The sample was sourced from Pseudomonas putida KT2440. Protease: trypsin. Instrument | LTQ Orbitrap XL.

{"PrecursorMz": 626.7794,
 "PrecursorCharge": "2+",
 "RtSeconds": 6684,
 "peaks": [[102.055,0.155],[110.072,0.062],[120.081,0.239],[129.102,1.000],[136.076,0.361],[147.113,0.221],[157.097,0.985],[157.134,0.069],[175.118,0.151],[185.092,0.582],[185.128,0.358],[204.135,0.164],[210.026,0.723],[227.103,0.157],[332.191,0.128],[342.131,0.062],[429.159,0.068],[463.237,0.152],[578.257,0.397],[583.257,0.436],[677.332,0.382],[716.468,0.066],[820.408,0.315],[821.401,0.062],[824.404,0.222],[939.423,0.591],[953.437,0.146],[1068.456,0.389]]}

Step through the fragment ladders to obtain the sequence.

At charge 2+, a precursor m/z of 626.7794 gives a neutral mass of 1251.544 Da.

The y ladder begins at 19.018 (water plus a proton) and is read from the C-terminus:
y1 147.113: +128.095 = K
y2 204.135: +57.022 = G
y3 332.191: +128.056 = Q
y4 463.237: +131.046 = M
y5 578.257: +115.020 = D
y6 677.332: +99.075 = V
y7 824.404: +147.072 = F
y8 939.423: +115.019 = D
y9 1068.456: +129.033 = E
Interval from the last y ion to the full peptide (MH+): 184.10 = tentatively P + S, order unknown

b series, read from the N-terminus, starting from a proton (1.007):
b2 185.092: +184.085 = tentatively P + S, order unknown
b4 429.159: +244.067 = tentatively D + E, order unknown

What the steps support is {184.085}EDFVDMQGK; they leave the rest open.

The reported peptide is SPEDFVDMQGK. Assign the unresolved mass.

184.085: SP, 184.085 by calculation
The whole peptide comes to 1251.544 Da, against 1251.544 measured.

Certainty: 99%
Annotation: 102.055 immonium E | 120.081 immonium F | 129.102 y1-H2O | 147.113 y1 | 157.097 a2 | 185.092 b2 | 204.135 y2 | 227.103 int. PE | 332.191 y3 | 342.131 int. PED | 429.159 b4 | 463.237 y4 | 578.257 y5 | 583.257 y10++ | 677.332 y6 | 824.404 y7 | 939.423 y8 | 1068.456 y9